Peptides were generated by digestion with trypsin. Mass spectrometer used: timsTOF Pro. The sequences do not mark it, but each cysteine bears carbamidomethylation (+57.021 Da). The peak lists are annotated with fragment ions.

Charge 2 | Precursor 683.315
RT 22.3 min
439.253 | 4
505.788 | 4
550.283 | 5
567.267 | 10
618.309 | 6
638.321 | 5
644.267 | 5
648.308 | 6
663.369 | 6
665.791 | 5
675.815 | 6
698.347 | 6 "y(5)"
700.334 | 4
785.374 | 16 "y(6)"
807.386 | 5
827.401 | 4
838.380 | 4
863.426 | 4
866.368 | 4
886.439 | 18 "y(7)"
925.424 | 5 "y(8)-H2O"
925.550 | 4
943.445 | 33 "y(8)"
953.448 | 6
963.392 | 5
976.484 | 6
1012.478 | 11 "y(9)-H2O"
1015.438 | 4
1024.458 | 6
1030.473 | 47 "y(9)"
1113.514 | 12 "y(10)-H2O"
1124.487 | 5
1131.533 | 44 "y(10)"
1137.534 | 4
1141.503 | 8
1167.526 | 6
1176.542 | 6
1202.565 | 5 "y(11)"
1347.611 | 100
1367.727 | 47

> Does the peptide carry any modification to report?
None to report.

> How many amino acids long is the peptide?
12 residues.

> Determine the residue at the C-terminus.
Lysine (K)

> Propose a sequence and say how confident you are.
YATSGTSCFLMK (prob. 99%)

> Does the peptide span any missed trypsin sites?
No site was missed.

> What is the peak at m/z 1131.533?
m/z 1131.533 is assigned as y(10), that is, the last 10 residues (TSGTSCFLMK), charge 1+.

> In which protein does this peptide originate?
aspartyl aminopeptidase (AM587_10010209, A0A0W8BYI5), residues 368 to 379 (other genes whose proteins hold it: 2).